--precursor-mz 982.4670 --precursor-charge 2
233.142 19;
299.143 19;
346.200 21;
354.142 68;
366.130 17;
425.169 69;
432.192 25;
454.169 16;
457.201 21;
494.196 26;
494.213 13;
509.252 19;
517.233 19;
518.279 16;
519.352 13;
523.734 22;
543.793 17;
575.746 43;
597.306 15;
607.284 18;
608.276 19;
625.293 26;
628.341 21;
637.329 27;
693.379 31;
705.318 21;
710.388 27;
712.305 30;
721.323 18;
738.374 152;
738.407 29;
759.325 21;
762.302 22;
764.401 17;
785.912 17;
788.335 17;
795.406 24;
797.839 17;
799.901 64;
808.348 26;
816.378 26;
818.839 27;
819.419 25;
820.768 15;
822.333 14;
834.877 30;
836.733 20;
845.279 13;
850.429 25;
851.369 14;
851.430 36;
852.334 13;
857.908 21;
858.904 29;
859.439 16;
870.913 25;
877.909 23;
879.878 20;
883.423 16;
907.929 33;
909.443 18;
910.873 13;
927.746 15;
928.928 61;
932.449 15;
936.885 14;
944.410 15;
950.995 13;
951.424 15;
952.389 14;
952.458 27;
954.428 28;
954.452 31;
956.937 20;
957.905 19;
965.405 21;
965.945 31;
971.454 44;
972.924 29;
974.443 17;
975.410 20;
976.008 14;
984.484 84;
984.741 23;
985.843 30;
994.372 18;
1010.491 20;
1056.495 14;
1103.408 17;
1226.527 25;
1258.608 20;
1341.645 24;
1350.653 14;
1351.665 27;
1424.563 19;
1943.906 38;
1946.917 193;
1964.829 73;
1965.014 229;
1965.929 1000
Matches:
* SHEASIIGNTC[+57.0215]LYGATGGR (prob. 90%)
Elemental formula: C81H130N26O29S | Calculated mass: 1962.9218 Da | Error: -1.2 ppm | Explained intensity: 13% | Backbone bonds with an ion: 7 of 18 | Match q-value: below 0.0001 | Protein's organism: Escherichia coli | Order not shown by the fragments: S1-E3, S5-I6, C11-R19
What each peak is:
ion	m/z
b3	354.142
b4	425.169
b5-18	494.196
b6-18	607.284
b6	625.293
a7	710.388
b7	738.374
b8	795.406
b17-18^2	857.908
b9	909.443
y9	954.452
b10	1010.491

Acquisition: Organisms in this study: Saccharomyces cerevisiae and Escherichia coli str. K-12 substr. W3110. The sample: extract: newly synthesised protein eluate (amino acid-blocked streptavidin beads). enzyme=trypsin. The experiment used Bruker Daltonics timsTOF series as its mass spectrometer.